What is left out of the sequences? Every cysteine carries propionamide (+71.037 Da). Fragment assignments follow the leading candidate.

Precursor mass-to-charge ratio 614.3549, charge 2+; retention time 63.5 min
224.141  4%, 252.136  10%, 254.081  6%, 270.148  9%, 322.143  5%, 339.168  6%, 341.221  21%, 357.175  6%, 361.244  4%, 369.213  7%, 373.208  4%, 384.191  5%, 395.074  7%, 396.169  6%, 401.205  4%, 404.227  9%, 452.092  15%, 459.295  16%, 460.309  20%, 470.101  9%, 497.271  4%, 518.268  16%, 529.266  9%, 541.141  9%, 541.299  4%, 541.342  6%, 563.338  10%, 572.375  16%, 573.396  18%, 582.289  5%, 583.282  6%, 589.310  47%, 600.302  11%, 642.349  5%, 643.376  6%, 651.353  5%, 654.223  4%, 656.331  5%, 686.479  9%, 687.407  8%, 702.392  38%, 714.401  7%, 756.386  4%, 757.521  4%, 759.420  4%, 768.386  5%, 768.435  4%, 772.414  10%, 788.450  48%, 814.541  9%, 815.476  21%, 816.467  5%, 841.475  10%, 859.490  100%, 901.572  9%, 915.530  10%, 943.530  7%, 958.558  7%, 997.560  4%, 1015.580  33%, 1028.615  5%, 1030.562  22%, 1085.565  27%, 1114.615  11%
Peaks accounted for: 459.295 [y4], 572.375 [y5 +I], 687.407 [y6 +D], 788.450 [y7 +T], 859.490 [y8 +A], 958.558 [y9 +V], 1015.580 [y10 +G], 270.148 [b3 +[Delta:H(2)C(2)]-VSG], 369.213 [b4 +V], 541.299 [b6 +AT], 656.331 [b7 +D], 841.475 [y8-H2O], 997.560 [y10-H2O], 1085.565 [y11-NH3], 252.136 [b3-H2O], 341.221 [a4], 357.175 [int. DIQ], 401.205 [int. ATDI]
Match: [Delta:H(2)C(2)]-VSGVATDIQALK
Conf.: good
Not ruled out: none in contention
Calculated mass: 1226.6871 Da | Mass error: +6.7 ppm | Bonds covered: 7 of 11 | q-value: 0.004 | Source protein: Breakpoint cluster region protein (BCR, P11274) | Species: Homo sapiens | Residues whose order the peaks leave open: V1-S2, Q9-K12

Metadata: Material from Homo sapiens was analysed. The sample: material: cerebral cortex; clinical group: Alzheimer disease; extract: sarkosyl-insoluble fraction. The protease here was trypsin. Instrument of acquisition: timsTOF Pro.